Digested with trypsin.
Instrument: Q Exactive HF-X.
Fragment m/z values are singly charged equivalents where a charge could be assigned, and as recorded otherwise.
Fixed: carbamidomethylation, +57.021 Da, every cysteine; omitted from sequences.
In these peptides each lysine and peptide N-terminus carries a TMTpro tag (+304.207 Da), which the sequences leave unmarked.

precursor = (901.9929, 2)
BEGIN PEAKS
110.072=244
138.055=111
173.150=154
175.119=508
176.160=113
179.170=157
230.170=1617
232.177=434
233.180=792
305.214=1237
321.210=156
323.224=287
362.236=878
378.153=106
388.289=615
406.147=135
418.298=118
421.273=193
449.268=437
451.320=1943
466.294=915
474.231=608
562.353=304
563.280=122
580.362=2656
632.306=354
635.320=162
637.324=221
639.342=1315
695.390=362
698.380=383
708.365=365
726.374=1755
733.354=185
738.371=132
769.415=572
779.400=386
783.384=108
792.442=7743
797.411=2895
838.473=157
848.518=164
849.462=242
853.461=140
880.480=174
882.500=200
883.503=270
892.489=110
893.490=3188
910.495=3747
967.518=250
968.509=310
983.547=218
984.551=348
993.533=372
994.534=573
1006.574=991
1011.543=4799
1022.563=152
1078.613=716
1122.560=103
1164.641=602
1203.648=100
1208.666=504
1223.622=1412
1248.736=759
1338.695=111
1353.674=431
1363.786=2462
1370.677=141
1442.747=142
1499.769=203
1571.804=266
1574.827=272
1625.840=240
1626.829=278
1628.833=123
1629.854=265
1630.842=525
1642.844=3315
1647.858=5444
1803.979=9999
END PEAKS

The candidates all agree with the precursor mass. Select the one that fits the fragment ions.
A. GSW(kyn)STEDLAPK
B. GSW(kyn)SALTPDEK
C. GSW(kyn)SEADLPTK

Best fit: B
A count of matched b and y ions gives 6 for A, 15 for B and 6 for C.

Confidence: fairly confident, 90%
Annotated peaks: y4 792.442, b7 1011.543, b6 910.495, y5 893.490, b5 797.411, y2 580.362, y1 451.320, b4 726.374, b9 1223.622, b3 639.342, intact tag 305.214, y6 1006.574, b1 362.236, y8 1164.641, a5 769.415, b2 449.268, b5-18 779.400, a4 698.380, b7-18 993.533, b4-18 708.365, y3 695.390, y2-18 562.353, a7 983.547, a6 882.500, a2 421.273, b6-18 892.489